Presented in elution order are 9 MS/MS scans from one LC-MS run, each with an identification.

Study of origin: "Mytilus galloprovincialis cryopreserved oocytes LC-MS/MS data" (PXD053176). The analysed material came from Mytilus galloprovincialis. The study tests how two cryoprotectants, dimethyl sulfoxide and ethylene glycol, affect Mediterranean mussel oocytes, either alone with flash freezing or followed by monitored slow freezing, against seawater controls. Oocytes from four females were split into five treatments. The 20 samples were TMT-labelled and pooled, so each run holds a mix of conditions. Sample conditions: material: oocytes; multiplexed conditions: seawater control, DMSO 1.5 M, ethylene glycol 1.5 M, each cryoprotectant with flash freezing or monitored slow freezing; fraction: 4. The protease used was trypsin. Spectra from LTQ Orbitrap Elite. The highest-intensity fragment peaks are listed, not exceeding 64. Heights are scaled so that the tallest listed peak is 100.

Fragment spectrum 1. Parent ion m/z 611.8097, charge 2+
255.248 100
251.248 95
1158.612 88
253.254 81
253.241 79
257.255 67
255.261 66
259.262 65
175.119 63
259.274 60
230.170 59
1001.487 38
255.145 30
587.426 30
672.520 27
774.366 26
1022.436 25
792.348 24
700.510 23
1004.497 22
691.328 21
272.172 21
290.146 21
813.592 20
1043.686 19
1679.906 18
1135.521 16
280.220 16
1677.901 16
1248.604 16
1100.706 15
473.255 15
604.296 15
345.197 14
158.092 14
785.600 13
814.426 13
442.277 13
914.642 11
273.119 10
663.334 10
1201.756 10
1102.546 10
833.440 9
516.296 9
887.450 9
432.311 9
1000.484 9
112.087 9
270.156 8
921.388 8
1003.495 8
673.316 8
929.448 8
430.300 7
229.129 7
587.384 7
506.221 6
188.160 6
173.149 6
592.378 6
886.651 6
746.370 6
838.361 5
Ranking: {"(+229.16)-DQMSM(+15.99)IPR": "90%"}
Modifications: a TMT 6/10/11-plex tag on the N-terminus and oxidation on M5 | Elemental formula: C47[13C]4H88N13[15N]O16S2 | Precursor mass error: -0.0 ppm | Bond coverage: 7 of 7 | Protein: Tetraspanin-18 (MGAL_10B049600, A0A8B6H2G9) | Residues: 447-454 | Observed mass: 1221.605 Da
Peak identities:
255.248 100 = none
251.248 95 = none
1158.612 88 = none
253.254 81 = none
253.241 79 = none
257.255 67 = none
255.261 66 = none
259.262 65 = none
175.119 63 = y1
259.274 60 = none
230.170 59 = whole tag
1001.487 38 = none
255.145 30 = y2-NH3
587.426 30 = none
672.520 27 = none
774.366 26 = b5-CH4SO
1022.436 25 = none
792.348 24 = none
700.510 23 = none
1004.497 22 = none
691.328 21 = b4
272.172 21 = y2
290.146 21 = none
813.592 20 = none
1043.686 19 = none
1679.906 18 = none
1135.521 16 = none
280.220 16 = none
1677.901 16 = none
1248.604 16 = none
1100.706 15 = none
473.255 15 = b2
604.296 15 = b3
345.197 14 = b1
158.092 14 = y1-NH3
785.600 13 = none
814.426 13 = y7-CH4SO
442.277 13 = none
914.642 11 = none
273.119 10 = none
663.334 10 = a4
1201.756 10 = none
1102.546 10 = none
833.440 9 = none
516.296 9 = none
887.450 9 = b6-CH4SO
432.311 9 = none
1000.484 9 = none
112.087 9 = immonium R-NH3
270.156 8 = none
921.388 8 = none
1003.495 8 = none
673.316 8 = b4-H2O
929.448 8 = none
430.300 7 = none
229.129 7 = none
587.384 7 = none
506.221 6 = none
188.160 6 = none
173.149 6 = none
592.378 6 = none
886.651 6 = none
746.370 6 = none
838.361 5 = b5
Probably co-isolated: (+229.16)-K(+229.16)LLTEGTQSEDR (3+), giving y2 290.146, y4 506.221, b2 700.510, y7 792.348, b3 813.592, b4 914.642, y8 921.388, y9 1022.436, b5 1043.686, b6 1100.706, y10 1135.521, b7 1201.756, y11 1248.604

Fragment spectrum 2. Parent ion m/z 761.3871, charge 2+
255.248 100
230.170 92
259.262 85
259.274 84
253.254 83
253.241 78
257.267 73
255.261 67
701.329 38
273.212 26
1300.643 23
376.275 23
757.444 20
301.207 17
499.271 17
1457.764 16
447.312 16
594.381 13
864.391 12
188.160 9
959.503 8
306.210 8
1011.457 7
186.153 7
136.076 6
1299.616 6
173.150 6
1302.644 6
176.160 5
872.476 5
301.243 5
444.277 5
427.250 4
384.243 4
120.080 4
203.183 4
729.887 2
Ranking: {"(+229.16)-AM(+15.99)DSDYFAK(+229.16)": "90%"}
Modifications: a TMT 6/10/11-plex tag on the N-terminus, oxidation on M2 and a TMT 6/10/11-plex tag on K9 | Elemental formula: C62[13C]8H106N12[15N]2O21S | Precursor mass error: +0.6 ppm | Bond coverage: 7 of 8 | Protein: acetyl-CoA C-acyltransferase (MGAL_10B049419, A0A8B6C1E9) | Residues: 148-156 | Observed mass: 1520.760 Da
Peak identities:
255.248 100 = none
230.170 92 = whole tag
259.262 85 = none
259.274 84 = none
253.254 83 = none
253.241 78 = none
257.267 73 = none
255.261 67 = none
701.329 38 = b5-CH4SO
273.212 26 = a1
1300.643 23 = none
376.275 23 = y1
757.444 20 = y4
301.207 17 = b1
499.271 17 = b3-CH4SO
1457.764 16 = none
447.312 16 = y2
594.381 13 = y3
864.391 12 = b6-CH4SO
188.160 9 = none
959.503 8 = y6
306.210 8 = none
1011.457 7 = b7-CH4SO
186.153 7 = none
136.076 6 = immonium Y
1299.616 6 = none
173.150 6 = none
1302.644 6 = none
176.160 5 = none
872.476 5 = y5
301.243 5 = none
444.277 5 = none
427.250 4 = none
384.243 4 = b2-CH4SO
120.080 4 = immonium F
203.183 4 = none
729.887 2 = none

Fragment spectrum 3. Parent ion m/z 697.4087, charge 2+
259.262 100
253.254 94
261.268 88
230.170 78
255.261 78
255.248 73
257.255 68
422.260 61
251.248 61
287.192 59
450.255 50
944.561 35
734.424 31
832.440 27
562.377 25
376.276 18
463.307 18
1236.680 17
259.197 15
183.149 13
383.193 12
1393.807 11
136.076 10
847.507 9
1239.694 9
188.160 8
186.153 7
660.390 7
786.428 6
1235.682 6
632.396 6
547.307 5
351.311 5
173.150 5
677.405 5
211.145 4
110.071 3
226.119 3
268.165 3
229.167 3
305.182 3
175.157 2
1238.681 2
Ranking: {"(+229.16)-GYPIGDVSK(+229.16)": "99%"}
Modifications: a TMT 6/10/11-plex tag on the N-terminus and a TMT 6/10/11-plex tag on K9 | Elemental formula: C58[13C]8H106N12[15N]2O18 | Precursor mass error: +0.7 ppm | Bond coverage: 8 of 8 | Protein: Polypeptide N-acetylgalactosaminyltransferase (MGAL_10B046217, A0A8B6DJV6) | Residues: 447-455 | Observed mass: 1392.803 Da
Peak identities:
259.262 100 = none
253.254 94 = none
261.268 88 = none
230.170 78 = whole tag
255.261 78 = none
255.248 73 = none
257.255 68 = none
422.260 61 = a2
251.248 61 = none
287.192 59 = b1
450.255 50 = b2
944.561 35 = y7
734.424 31 = y5
832.440 27 = b6
562.377 25 = y3
376.276 18 = y1
463.307 18 = y2
1236.680 17 = none
259.197 15 = a1
183.149 13 = none
383.193 12 = PIGD internal
1393.807 11 = prec
136.076 10 = immonium Y
847.507 9 = y6
1239.694 9 = none
188.160 8 = none
186.153 7 = none
660.390 7 = b4
786.428 6 = none
1235.682 6 = none
632.396 6 = a4
547.307 5 = b3
351.311 5 = none
173.150 5 = none
677.405 5 = y4
211.145 4 = none
110.071 3 = none
226.119 3 = none
268.165 3 = PIG internal
229.167 3 = none
305.182 3 = none
175.157 2 = none
1238.681 2 = none

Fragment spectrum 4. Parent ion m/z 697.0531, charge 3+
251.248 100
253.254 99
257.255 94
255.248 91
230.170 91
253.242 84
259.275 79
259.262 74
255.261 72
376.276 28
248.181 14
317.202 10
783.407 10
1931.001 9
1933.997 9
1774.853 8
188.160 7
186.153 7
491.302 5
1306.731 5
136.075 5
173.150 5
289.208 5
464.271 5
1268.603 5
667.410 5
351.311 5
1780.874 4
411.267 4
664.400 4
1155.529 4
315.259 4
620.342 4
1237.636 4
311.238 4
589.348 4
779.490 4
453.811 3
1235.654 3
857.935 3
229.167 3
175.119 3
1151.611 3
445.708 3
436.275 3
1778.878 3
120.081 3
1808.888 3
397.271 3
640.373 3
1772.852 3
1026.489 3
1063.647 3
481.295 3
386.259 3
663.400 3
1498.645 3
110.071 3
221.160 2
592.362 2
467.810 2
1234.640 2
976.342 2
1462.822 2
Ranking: {"(+229.16)-SFK(+229.16)IENEYEDK(+229.16)": "90%"}
Modifications: a TMT 6/10/11-plex tag on the N-terminus, a TMT 6/10/11-plex tag on K3 and a TMT 6/10/11-plex tag on K11 | Elemental formula: C86[13C]12H152N17[15N]3O29 | Precursor mass error: +1.3 ppm | Bond coverage: 10 of 10 | Protein: Ammonium transporter (MGAL_10B007021, A0A8B6D1E6) | Residues: 464-474 | Observed mass: 2088.137 Da
Peak identities:
251.248 100 = none
253.254 99 = none
257.255 94 = none
255.248 91 = none
230.170 91 = whole tag
253.242 84 = none
259.275 79 = none
259.262 74 = none
255.261 72 = none
376.276 28 = y1
248.181 14 = none
317.202 10 = b1
783.407 10 = y4
1931.001 9 = none
1933.997 9 = none
1774.853 8 = none
188.160 7 = none
186.153 7 = none
491.302 5 = y2
1306.731 5 = b7
136.075 5 = immonium Y
173.150 5 = none
289.208 5 = a1
464.271 5 = b2
1268.603 5 = y8
667.410 5 = none
351.311 5 = none
1780.874 4 = none
411.267 4 = b3(2+)
664.400 4 = none
1155.529 4 = y7
315.259 4 = none
620.342 4 = y3
1237.636 4 = none
311.238 4 = none
589.348 4 = b6(2+)
779.490 4 = none
453.811 3 = none
1235.654 3 = none
857.935 3 = none
229.167 3 = none
175.119 3 = none
1151.611 3 = none
445.708 3 = none
436.275 3 = a2
1778.878 3 = none
120.081 3 = immonium F
1808.888 3 = none
397.271 3 = none
640.373 3 = none
1772.852 3 = none
1026.489 3 = y6
1063.647 3 = b5
481.295 3 = none
386.259 3 = none
663.400 3 = none
1498.645 3 = none
110.071 3 = none
221.160 2 = none
592.362 2 = none
467.810 2 = b4(2+)
1234.640 2 = none
976.342 2 = none
1462.822 2 = none

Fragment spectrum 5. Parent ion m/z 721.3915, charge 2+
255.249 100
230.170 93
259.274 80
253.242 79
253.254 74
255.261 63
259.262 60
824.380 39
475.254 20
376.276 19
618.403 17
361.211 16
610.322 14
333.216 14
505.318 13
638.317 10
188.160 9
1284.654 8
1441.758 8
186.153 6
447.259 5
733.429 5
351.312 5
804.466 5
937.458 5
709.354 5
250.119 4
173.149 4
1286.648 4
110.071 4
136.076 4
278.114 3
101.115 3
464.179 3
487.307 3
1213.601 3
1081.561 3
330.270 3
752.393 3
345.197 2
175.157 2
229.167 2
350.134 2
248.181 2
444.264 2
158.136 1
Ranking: {"(+229.16)-MNYADIEK(+229.16)": "99%"}
Modifications: a TMT 6/10/11-plex tag on the N-terminus and a TMT 6/10/11-plex tag on K8 | Elemental formula: C58[13C]8H106N12[15N]2O19S | Precursor mass error: -0.3 ppm | Bond coverage: 7 of 7 | Protein: Dihydrolipoyllysine-residue succinyltransferase component of 2-oxoglutarate dehydrogenase complex, mitochondrial (MGAL_10B054022, A0A8B6D685) | Residues: 353-360 | Observed mass: 1440.768 Da
Peak identities:
255.249 100 = none
230.170 93 = whole tag
259.274 80 = none
253.242 79 = none
253.254 74 = none
255.261 63 = none
259.262 60 = none
824.380 39 = b5
475.254 20 = b2
376.276 19 = y1
618.403 17 = y3
361.211 16 = b1
610.322 14 = a3
333.216 14 = a1
505.318 13 = y2
638.317 10 = b3
188.160 9 = none
1284.654 8 = none
1441.758 8 = none
186.153 6 = none
447.259 5 = a2
733.429 5 = y4
351.312 5 = none
804.466 5 = y5
937.458 5 = b6
709.354 5 = b4
250.119 4 = none
173.149 4 = none
1286.648 4 = none
110.071 4 = none
136.076 4 = immonium Y
278.114 3 = none
101.115 3 = none
464.179 3 = NYAD internal
487.307 3 = y2-H2O
1213.601 3 = none
1081.561 3 = none
330.270 3 = none
752.393 3 = none
345.197 2 = none
175.157 2 = none
229.167 2 = none
350.134 2 = YAD internal
248.181 2 = none
444.264 2 = none
158.136 1 = none

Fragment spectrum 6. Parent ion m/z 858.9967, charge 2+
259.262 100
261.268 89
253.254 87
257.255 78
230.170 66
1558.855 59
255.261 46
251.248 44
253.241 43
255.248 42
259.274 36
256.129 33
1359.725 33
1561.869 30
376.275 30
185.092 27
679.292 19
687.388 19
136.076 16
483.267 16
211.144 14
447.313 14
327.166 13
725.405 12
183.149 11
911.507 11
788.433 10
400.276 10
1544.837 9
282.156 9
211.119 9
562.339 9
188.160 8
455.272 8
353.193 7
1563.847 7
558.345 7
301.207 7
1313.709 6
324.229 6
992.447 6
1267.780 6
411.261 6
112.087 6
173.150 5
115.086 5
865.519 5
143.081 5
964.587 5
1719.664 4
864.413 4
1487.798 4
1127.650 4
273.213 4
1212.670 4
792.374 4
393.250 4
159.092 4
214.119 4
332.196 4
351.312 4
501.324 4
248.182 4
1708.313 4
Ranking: {"(+42.01)-AAAARPLISVYGEK(+229.16)": "90%"}
Modifications: acetylation on the N-terminus and a TMT 6/10/11-plex tag on K14 | Elemental formula: C75[13C]4H130N19[15N]O22 | Precursor mass error: +0.9 ppm | Bond coverage: 9 of 13 | Observed mass: 1715.979 Da
Peak identities:
259.262 100 = none
261.268 89 = none
253.254 87 = none
257.255 78 = none
230.170 66 = whole tag
1558.855 59 = none
255.261 46 = none
251.248 44 = none
253.241 43 = none
255.248 42 = none
259.274 36 = none
256.129 33 = b3
1359.725 33 = none
1561.869 30 = none
376.275 30 = y1
185.092 27 = b2
679.292 19 = none
687.388 19 = none
136.076 16 = immonium Y
483.267 16 = b5
211.144 14 = none
447.313 14 = none
327.166 13 = b4
725.405 12 = y4
183.149 11 = none
911.507 11 = y6
788.433 10 = none
400.276 10 = none
1544.837 9 = none
282.156 9 = none
211.119 9 = none
562.339 9 = y3
188.160 8 = none
455.272 8 = a5
353.193 7 = none
1563.847 7 = none
558.345 7 = none
301.207 7 = none
1313.709 6 = none
324.229 6 = none
992.447 6 = none
1267.780 6 = none
411.261 6 = none
112.087 6 = immonium R-NH3
173.150 5 = none
115.086 5 = none
865.519 5 = none
143.081 5 = none
964.587 5 = none
1719.664 4 = none
864.413 4 = none
1487.798 4 = none
1127.650 4 = none
273.213 4 = none
1212.670 4 = b12
792.374 4 = none
393.250 4 = none
159.092 4 = none
214.119 4 = none
332.196 4 = none
351.312 4 = none
501.324 4 = none
248.182 4 = none
1708.313 4 = none

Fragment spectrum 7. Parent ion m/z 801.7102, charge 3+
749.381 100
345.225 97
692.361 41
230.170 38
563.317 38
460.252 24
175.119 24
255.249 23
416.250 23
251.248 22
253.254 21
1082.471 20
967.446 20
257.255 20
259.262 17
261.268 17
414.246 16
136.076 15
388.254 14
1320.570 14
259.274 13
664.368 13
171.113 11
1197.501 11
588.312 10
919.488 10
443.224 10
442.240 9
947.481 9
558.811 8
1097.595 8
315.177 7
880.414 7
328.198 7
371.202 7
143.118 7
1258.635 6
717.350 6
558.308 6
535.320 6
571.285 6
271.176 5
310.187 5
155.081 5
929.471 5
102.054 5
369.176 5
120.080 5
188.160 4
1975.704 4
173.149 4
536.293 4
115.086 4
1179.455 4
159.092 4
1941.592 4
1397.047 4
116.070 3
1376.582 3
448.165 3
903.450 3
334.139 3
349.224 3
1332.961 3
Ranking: {"(+229.16)-WFEGPTM(+15.99)IDDSYEQNGIR": "85%"}
Modifications: a TMT 6/10/11-plex tag on the N-terminus and oxidation on M7 | Elemental formula: C103[13C]4H156N25[15N]O35S | Precursor mass error: +1.5 ppm | Bond coverage: 7 of 17 | Protein: Ig-like domain-containing protein (MGAL_10B033035, A0A8B6EE65) | Residues: 57-74 | Observed mass: 2402.109 Da
Peak identities:
749.381 100 = b4
345.225 97 = y3
692.361 41 = b3
230.170 38 = whole tag
563.317 38 = b2
460.252 24 = none
175.119 24 = y1
255.249 23 = none
416.250 23 = b1
251.248 22 = none
253.254 21 = none
1082.471 20 = none
967.446 20 = none
257.255 20 = none
259.262 17 = none
261.268 17 = none
414.246 16 = none
136.076 15 = immonium Y
388.254 14 = a1
1320.570 14 = none
259.274 13 = none
664.368 13 = a3
171.113 11 = GI internal
1197.501 11 = none
588.312 10 = none
919.488 10 = a6
443.224 10 = none
442.240 9 = y4-NH3
947.481 9 = b6
558.811 8 = none
1097.595 8 = none
315.177 7 = none
880.414 7 = none
328.198 7 = y3-NH3
371.202 7 = none
143.118 7 = GI-CO internal
1258.635 6 = b9-CH4SO
717.350 6 = none
558.308 6 = none
535.320 6 = a2
571.285 6 = none
271.176 5 = y2-NH3
310.187 5 = none
155.081 5 = GP internal
929.471 5 = b6-H2O
102.054 5 = immonium E
369.176 5 = none
120.080 5 = immonium F
188.160 4 = none
1975.704 4 = none
173.149 4 = none
536.293 4 = none
115.086 4 = none
1179.455 4 = none
159.092 4 = immonium W
1941.592 4 = none
1397.047 4 = none
116.070 3 = none
1376.582 3 = none
448.165 3 = none
903.450 3 = none
334.139 3 = FEG internal
349.224 3 = none
1332.961 3 = none

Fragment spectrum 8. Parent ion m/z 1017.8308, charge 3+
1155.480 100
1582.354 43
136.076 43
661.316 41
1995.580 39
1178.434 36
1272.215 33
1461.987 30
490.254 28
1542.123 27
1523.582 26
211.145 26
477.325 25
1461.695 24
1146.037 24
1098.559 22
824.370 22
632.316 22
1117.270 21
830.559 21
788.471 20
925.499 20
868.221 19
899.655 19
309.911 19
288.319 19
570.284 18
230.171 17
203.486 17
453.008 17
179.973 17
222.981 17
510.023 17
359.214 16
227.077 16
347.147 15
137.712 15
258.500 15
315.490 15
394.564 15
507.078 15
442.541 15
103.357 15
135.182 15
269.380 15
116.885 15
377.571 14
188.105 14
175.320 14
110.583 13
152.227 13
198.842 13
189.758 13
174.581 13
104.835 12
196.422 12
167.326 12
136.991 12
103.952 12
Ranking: {"(+229.16)-EMNGYESDLYEPLLDQFWDTK(+229.16)": "90%"}
Modifications: a TMT 6/10/11-plex tag on the N-terminus and a TMT 6/10/11-plex tag on K21 | Elemental formula: C133[13C]8H205N27[15N]2O44S | Precursor mass error: +2.6 ppm | Bond coverage: 7 of 20 | Protein: Uncharacterized protein (MGAL_10B083541, A0A8B6H0J3) | Residues: 99-119 | Observed mass: 3050.471 Da
Peak identities:
1155.480 100 = b8
1582.354 43 = none
136.076 43 = immonium Y
661.316 41 = b4
1995.580 39 = none
1178.434 36 = none
1272.215 33 = none
1461.987 30 = none
490.254 28 = b2
1542.123 27 = none
1523.582 26 = none
211.145 26 = none
477.325 25 = y2
1461.695 24 = none
1146.037 24 = none
1098.559 22 = none
824.370 22 = b5
632.316 22 = none
1117.270 21 = none
830.559 21 = none
788.471 20 = none
925.499 20 = y5
868.221 19 = none
899.655 19 = none
309.911 19 = none
288.319 19 = none
570.284 18 = none
230.171 17 = whole tag
203.486 17 = none
453.008 17 = none
179.973 17 = none
222.981 17 = none
510.023 17 = none
359.214 16 = b1
227.077 16 = none
347.147 15 = none
137.712 15 = none
258.500 15 = none
315.490 15 = none
394.564 15 = none
507.078 15 = none
442.541 15 = none
103.357 15 = none
135.182 15 = none
269.380 15 = none
116.885 15 = none
377.571 14 = none
188.105 14 = none
175.320 14 = none
110.583 13 = none
152.227 13 = none
198.842 13 = none
189.758 13 = none
174.581 13 = none
104.835 12 = none
196.422 12 = none
167.326 12 = none
136.991 12 = none
103.952 12 = none

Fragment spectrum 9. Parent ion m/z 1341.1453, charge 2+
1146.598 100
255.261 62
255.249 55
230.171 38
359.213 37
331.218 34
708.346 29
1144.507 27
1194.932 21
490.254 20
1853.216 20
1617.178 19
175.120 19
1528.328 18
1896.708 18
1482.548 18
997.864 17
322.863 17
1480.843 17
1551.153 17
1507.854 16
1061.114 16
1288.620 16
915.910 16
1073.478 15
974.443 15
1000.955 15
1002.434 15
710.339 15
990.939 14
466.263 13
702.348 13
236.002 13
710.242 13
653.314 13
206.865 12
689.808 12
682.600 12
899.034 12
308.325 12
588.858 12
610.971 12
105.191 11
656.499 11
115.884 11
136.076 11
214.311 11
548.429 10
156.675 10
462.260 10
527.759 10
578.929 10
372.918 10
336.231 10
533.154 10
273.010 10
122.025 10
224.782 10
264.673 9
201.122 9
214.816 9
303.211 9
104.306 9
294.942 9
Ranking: {"(+229.16)-EMYGYEAALYDPLLDEFWAR": "99%"}
Modifications: a TMT 6/10/11-plex tag on the N-terminus | Elemental formula: C123[13C]4H178N25[15N]O36S | Precursor mass error: +1.4 ppm | Bond coverage: 10 of 19 | Protein: Uncharacterized protein (MGAL_10B055462, A0A8B6GZE3) | Residues: 214-233 | Observed mass: 2680.276 Da
Peak identities:
1146.598 100 = y9
255.261 62 = none
255.249 55 = none
230.171 38 = whole tag
359.213 37 = b1
331.218 34 = a1
708.346 29 = y5
1144.507 27 = b8
1194.932 21 = none
490.254 20 = b2
1853.216 20 = none
1617.178 19 = none
175.120 19 = y1
1528.328 18 = none
1896.708 18 = none
1482.548 18 = none
997.864 17 = none
322.863 17 = none
1480.843 17 = none
1551.153 17 = none
1507.854 16 = none
1061.114 16 = none
1288.620 16 = none
915.910 16 = none
1073.478 15 = b7
974.443 15 = a6
1000.955 15 = none
1002.434 15 = b6
710.339 15 = b4
990.939 14 = none
466.263 13 = none
702.348 13 = none
236.002 13 = none
710.242 13 = none
653.314 13 = b3
206.865 12 = none
689.808 12 = none
682.600 12 = none
899.034 12 = none
308.325 12 = none
588.858 12 = none
610.971 12 = none
105.191 11 = none
656.499 11 = none
115.884 11 = none
136.076 11 = immonium Y
214.311 11 = none
548.429 10 = none
156.675 10 = none
462.260 10 = a2
527.759 10 = none
578.929 10 = none
372.918 10 = none
336.231 10 = none
533.154 10 = none
273.010 10 = none
122.025 10 = none
224.782 10 = none
264.673 9 = none
201.122 9 = none
214.816 9 = none
303.211 9 = none
104.306 9 = none
294.942 9 = none